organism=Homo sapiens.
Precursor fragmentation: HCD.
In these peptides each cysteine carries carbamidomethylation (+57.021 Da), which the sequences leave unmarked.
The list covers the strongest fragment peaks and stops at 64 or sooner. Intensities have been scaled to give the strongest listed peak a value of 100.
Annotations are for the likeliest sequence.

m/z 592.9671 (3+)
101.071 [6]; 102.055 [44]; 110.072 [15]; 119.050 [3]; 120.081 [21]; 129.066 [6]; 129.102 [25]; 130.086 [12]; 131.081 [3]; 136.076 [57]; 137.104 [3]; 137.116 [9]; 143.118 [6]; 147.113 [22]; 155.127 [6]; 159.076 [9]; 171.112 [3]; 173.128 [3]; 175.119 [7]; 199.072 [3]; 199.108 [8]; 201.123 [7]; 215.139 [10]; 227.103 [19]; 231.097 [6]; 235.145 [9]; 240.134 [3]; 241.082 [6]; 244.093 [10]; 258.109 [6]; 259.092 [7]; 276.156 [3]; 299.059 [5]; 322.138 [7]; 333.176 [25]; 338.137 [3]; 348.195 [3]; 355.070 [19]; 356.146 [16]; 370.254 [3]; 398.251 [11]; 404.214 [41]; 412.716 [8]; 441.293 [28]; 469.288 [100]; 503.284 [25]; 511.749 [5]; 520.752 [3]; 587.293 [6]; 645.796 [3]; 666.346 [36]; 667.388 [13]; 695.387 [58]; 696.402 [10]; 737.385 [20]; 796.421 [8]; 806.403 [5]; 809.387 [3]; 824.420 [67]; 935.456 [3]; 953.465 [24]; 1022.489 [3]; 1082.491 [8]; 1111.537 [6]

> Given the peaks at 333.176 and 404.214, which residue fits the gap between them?
The interval measures 71.038 and matches alanine (A), residue mass 71.037.

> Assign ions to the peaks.
101.071 = internal GA-CO, 102.055 = imm(E), 129.066 = internal GA, 129.102 = y1-H2O+, 130.086 = y1-NH3+, 131.081 = internal SA-CO, 136.076 = imm(Y), 143.118 = internal LG-CO, 147.113 = y1+, 159.076 = internal SA, 171.112 = internal LG, 199.108 = internal PE-CO, 227.103 = internal PE, 231.097 = internal EE-CO, 235.145 = b5++, 240.134 = internal AAP, 241.082 = internal EE-H2O, 258.109 = internal AGE, 259.092 = internal EE, 276.156 = y2+, 322.138 = internal SAY, 333.176 = y3+, 338.137 = internal PEE-H2O, 348.195 = b7++, 356.146 = internal PEE, 370.254 = a4+, 398.251 = b4+, 404.214 = y4+, 412.716 = b8++, 441.293 = a5+, 469.288 = b5+, 503.284 = y5+, 511.749 = b10-H2O++, 520.752 = b10++, 587.293 = prec-NH3+++, 645.796 = y12-H2O++, 666.346 = y6+, 667.388 = a7+, 695.387 = b7+, 737.385 = y7+, 824.420 = b8+, 935.456 = b9-H2O+, 953.465 = b9+, 1022.489 = b10-H2O+, 1082.491 = y10+, 1111.537 = b11+

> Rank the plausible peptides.
RLGAAPEEESAYVAGEK
Posterior probability: 99%

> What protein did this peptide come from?
NSFL1 cofactor p47 (NSFL1C, Q9UNZ2), residues 156 to 172.

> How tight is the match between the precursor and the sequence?
Referenced to the computed m/z of 592.9636, the error is +5.9 ppm.